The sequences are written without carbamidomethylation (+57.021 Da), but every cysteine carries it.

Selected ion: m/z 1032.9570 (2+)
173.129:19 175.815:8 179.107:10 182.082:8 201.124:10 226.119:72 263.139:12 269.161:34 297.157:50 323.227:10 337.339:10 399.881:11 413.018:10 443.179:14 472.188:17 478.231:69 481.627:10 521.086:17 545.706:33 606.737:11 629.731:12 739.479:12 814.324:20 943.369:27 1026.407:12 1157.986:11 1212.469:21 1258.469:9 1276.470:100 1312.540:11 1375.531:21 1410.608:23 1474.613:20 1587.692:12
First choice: (-17.03)-QGHHGDAGAEM(+15.99)ADVVLPGAAY
Confidence: 90%
Elemental formula: C88H129N25O31S | Calculated mass: 2063.9007 Da | Share of listed intensity explained: 72% | Bond coverage: 9 of 20 | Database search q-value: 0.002 | Protein: NADH-ubiquinone oxidoreductase 75 kDa subunit, mitochondrial (nuo-5, Q9N4Y8) | Residues: 569-589 | Taxon: Caenorhabditis elegans
Annotated peaks: 182.082 -> y1+, 226.119 -> PGA internal, 297.157 -> PGAA internal, 443.179 -> b4+, 472.188 -> b10++, 478.231 -> y5+, 545.706 -> b11++, 629.731 -> b13-H2O++, 814.324 -> b9+, 943.369 -> b10+, 1026.407 -> b11-CH4SO+, 1212.469 -> b13-CH4SO+, 1258.469 -> b13-H2O+, 1276.470 -> b13+, 1375.531 -> b14+, 1410.608 -> b15-CH4SO+, 1474.613 -> b15+, 1587.692 -> b16+

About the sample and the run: Organism(s): Caenorhabditis elegans. The sample: strain: syp-4::ha(ie29); gfp::cosa-1(meIs8); genotype: HA-tagged SYP-4, GFP-tagged COSA-1; material: meiotic nuclei from germline; time: young adult (48 hours after L1); medium: peptone-enriched nematode growth medium with E. coli OP50; treatment: bait: anti-HA antibody (SYP-4::HA); extract: anti-HA immunoprecipitation, in-gel digestion. The digest was prepared with chymotrypsin.